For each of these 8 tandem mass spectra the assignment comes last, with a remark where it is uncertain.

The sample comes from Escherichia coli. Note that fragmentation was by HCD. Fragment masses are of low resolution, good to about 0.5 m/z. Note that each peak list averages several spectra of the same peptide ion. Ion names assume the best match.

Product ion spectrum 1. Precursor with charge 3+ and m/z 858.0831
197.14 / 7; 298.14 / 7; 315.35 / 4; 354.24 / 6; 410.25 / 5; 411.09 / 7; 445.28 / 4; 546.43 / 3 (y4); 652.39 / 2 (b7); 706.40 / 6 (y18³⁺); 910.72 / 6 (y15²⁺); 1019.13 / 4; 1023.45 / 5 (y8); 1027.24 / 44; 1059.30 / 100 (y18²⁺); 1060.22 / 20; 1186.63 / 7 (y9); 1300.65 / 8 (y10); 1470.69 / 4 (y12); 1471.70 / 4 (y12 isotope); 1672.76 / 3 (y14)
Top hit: GELGVPVTFTTGLNYENM(ox)SENRK (90%)
Formula: C110H174N30O39S
Protein: Pyrroloquinoline quinone transporter (pqqU, P76115)
Position in protein: 344-366
Organism: Escherichia coli
Order not shown by the fragments: G1-V5, P6-V7, G12-L13, E16-S19, E20-K23

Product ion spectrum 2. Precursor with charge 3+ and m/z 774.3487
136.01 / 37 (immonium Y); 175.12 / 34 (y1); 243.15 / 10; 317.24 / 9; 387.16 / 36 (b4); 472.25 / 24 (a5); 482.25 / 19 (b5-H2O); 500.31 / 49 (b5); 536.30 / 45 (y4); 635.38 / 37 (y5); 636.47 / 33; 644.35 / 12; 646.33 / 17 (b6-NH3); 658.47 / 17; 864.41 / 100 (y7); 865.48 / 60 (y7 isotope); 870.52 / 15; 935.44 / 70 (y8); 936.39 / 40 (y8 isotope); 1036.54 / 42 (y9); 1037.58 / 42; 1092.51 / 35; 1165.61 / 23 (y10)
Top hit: ASNNIYDYTNETANDVFDVR (90%)
Formula: C99H145N27O38
Protein: Maltoporin (lamB, P02943)
Position in protein: 181-200
Organism: Escherichia coli
Order not shown by the fragments: A1-N4, Y6-N10, N14-D15, F17-V19

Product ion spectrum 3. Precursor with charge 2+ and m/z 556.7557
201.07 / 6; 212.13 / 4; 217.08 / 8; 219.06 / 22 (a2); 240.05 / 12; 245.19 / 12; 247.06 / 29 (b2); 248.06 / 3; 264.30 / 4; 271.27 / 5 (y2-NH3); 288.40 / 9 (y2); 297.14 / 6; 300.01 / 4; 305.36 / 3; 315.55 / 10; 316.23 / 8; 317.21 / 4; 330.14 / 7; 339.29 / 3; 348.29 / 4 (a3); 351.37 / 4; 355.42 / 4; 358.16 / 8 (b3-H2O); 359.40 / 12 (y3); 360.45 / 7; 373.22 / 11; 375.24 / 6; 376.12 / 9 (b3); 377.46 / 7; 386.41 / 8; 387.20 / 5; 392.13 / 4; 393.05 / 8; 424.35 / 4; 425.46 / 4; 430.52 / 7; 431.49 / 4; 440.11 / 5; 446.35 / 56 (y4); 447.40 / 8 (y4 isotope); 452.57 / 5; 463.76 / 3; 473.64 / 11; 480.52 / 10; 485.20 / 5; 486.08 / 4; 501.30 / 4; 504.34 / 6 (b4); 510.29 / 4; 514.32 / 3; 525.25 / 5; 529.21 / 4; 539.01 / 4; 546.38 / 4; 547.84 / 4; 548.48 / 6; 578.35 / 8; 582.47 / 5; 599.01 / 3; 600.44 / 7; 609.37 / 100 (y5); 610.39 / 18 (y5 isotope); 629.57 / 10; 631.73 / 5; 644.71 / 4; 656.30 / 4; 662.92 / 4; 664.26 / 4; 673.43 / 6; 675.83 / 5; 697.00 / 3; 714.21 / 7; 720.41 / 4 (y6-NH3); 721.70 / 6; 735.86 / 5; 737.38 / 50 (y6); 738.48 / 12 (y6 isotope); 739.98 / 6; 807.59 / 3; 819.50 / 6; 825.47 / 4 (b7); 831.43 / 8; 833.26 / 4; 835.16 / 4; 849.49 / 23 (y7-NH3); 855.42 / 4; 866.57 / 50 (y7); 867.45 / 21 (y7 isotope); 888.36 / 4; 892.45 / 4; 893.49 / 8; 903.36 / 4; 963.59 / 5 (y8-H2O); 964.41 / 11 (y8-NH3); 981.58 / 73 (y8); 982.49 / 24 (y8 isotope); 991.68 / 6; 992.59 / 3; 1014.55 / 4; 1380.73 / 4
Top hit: MN(deam)EQYSALR (99%)
Formula: C46H73N13O17S
Protein: Phosphoenolpyruvate carboxylase (ppc, P00864)
Position in protein: 1-9
Organism: Escherichia coli
Order not shown by the fragments: L8-R9

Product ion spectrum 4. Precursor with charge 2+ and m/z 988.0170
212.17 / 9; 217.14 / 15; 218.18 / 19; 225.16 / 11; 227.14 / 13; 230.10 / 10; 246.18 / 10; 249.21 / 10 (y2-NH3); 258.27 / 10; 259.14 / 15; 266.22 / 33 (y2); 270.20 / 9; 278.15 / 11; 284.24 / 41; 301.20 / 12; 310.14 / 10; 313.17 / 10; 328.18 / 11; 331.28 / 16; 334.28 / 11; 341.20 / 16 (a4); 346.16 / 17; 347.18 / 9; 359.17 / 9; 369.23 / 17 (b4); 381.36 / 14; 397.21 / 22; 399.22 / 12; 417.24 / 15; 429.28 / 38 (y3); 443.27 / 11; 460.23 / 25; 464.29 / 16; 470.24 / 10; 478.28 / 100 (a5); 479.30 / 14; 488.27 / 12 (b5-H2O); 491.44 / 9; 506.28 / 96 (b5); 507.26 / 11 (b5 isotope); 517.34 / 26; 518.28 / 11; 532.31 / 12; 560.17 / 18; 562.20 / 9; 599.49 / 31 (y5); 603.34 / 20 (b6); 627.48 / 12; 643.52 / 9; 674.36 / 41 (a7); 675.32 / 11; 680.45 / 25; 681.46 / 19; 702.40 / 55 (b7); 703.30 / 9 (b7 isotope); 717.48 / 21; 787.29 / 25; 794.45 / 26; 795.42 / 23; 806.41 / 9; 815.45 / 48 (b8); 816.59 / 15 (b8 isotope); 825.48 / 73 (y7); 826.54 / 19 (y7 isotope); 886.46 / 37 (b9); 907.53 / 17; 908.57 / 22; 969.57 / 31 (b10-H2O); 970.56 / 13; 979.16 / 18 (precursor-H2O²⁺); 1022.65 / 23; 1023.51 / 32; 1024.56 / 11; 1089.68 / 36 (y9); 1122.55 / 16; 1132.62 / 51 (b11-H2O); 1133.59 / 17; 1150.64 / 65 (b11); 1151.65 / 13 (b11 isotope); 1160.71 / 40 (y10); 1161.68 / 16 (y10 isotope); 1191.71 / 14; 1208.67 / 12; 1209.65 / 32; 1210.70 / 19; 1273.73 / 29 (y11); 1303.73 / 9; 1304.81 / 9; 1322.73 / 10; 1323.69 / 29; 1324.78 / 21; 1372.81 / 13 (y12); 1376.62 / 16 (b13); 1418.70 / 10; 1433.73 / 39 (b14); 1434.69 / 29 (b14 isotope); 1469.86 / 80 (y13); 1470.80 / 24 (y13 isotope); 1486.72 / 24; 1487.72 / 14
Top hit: Q(pyro)AADHPVIATYPEGLYL(+6)K (99%)
Formula: C86[13C]6H137N21O27
Protein: Ribosomal RNA large subunit methyltransferase I (rlmI, P75876)
Position in protein: 372-389
Organism: Escherichia coli
Order not shown by the fragments: Q1-D4, T10-Y11, P12-E13, L17-K18

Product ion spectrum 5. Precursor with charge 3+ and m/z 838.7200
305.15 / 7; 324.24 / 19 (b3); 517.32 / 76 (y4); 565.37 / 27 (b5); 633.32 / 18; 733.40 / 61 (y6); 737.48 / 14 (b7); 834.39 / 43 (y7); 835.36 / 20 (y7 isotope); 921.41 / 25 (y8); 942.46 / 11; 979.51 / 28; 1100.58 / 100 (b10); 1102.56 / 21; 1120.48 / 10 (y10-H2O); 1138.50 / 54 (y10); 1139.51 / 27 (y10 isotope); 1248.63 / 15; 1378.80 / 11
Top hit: IPLLQN(deam)GTFDFEC(cam)GSTTN(deam)NVER (60%) / IPLLQN(deam)GTFDFEC(cam)GSTTNN(deam)VER (25%)
Positional isomers that this scan does not fully resolve.
Protein: Glutamate/aspartate import solute-binding protein (gltI, P37902)
Position in protein: 99-120
Organism: Escherichia coli

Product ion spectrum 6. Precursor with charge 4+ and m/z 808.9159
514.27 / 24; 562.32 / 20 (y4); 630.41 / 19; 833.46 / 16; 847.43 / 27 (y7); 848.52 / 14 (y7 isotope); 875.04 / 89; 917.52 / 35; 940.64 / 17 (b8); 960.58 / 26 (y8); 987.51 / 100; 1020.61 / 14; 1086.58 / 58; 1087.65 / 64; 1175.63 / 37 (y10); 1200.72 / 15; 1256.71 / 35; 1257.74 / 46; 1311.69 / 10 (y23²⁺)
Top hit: GIYYDATRPSDLEVLLNHSQLTLAQQMR (90%)
Formula: C141H226N40O45S
Order not shown by the fragments: G1-D5, A6-R8, P9-H18, S19-Q20, T22-A24, Q25-R28

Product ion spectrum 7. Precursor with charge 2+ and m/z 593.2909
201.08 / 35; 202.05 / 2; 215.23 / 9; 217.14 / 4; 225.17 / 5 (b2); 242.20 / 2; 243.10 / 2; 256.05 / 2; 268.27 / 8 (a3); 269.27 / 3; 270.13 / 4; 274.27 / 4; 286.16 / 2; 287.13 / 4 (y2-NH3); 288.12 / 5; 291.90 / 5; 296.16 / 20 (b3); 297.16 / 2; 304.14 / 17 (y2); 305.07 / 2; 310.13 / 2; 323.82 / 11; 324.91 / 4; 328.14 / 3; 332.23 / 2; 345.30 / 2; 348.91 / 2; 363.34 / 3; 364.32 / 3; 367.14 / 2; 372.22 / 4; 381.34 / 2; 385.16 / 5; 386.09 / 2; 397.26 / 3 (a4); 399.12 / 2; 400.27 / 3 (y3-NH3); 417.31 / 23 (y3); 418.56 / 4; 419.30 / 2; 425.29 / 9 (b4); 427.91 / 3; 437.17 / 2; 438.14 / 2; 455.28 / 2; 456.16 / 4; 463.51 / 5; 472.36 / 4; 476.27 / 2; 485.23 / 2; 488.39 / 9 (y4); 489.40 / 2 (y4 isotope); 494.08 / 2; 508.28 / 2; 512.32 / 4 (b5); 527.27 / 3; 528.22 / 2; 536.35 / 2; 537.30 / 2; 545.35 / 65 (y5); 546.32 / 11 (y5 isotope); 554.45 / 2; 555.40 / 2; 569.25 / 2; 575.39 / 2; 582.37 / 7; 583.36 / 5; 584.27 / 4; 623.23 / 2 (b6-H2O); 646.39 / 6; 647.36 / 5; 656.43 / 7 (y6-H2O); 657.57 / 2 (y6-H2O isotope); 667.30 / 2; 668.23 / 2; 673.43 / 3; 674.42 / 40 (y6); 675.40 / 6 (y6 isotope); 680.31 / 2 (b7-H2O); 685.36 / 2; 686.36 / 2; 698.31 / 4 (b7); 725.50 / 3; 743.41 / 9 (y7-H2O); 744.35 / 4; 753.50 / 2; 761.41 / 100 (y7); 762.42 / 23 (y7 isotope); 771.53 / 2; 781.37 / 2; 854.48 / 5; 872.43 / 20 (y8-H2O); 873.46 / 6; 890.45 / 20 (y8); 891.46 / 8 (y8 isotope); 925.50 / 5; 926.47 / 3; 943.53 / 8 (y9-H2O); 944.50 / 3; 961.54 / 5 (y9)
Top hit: E(pyro)LAESEGAIER (99%)
Formula: C49H80N14O20
Protein: Transaldolase B (talB, P0A870)
Position in protein: 251-261
Organism: Escherichia coli
Order not shown by the fragments: E1-L2, E10-R11

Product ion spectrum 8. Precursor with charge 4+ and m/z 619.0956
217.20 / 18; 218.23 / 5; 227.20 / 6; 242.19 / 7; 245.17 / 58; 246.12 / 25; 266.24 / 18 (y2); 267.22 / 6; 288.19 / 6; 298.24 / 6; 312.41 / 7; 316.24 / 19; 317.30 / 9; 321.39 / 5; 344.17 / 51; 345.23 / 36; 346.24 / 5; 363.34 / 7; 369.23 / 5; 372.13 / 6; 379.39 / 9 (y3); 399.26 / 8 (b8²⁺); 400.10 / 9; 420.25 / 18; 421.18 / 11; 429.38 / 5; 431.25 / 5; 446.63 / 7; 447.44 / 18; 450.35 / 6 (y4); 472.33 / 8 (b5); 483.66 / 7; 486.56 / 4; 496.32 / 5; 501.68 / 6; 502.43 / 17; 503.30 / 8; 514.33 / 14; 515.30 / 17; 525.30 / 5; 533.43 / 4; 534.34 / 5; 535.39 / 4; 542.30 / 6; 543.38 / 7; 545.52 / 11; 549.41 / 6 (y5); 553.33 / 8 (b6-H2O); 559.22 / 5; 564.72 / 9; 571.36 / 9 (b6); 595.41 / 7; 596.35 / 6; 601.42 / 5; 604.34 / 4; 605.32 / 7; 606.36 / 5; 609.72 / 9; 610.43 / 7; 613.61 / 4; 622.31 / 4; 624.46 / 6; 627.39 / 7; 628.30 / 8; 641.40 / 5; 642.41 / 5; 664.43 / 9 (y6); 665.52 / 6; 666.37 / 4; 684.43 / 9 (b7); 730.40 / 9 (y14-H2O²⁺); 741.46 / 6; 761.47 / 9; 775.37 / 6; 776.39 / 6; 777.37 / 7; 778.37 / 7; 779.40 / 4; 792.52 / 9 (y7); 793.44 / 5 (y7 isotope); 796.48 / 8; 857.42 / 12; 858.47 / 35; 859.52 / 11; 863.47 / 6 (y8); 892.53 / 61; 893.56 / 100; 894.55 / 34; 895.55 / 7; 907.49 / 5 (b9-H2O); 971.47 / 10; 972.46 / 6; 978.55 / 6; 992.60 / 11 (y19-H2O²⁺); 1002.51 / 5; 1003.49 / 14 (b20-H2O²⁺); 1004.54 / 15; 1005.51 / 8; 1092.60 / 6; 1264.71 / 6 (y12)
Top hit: ALADTVLLQANVTANDAQDVALL(+6)K (90%)
Formula: C101[13C]6H183N29O37
Protein: Thiol:disulfide interchange protein DsbD (dsbD, P36655)
Position in protein: 499-522
Organism: Escherichia coli
Order not shown by the fragments: A1-T5, Q9-V12, T13-D16, L23-K24